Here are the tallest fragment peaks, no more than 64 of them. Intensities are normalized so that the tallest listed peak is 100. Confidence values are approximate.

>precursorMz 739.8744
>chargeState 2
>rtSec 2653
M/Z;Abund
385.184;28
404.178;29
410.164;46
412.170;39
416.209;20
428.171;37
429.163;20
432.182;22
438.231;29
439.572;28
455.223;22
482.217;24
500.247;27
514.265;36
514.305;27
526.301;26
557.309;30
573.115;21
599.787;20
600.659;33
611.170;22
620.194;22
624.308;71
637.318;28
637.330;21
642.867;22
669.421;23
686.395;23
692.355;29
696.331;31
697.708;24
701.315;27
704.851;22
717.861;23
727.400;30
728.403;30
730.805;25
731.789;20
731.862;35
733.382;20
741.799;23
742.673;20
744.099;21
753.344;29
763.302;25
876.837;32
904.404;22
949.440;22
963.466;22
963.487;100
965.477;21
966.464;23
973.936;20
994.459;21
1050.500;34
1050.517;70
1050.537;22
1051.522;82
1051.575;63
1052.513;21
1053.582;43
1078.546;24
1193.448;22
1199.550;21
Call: unknown

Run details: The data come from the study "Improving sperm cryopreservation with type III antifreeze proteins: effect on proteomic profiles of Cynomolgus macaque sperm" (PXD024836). Sample details: organism: Macaca fascicularis; material: sperm. Enzymatic digestion was performed using trypsin. These spectra were measured on timsTOF Pro.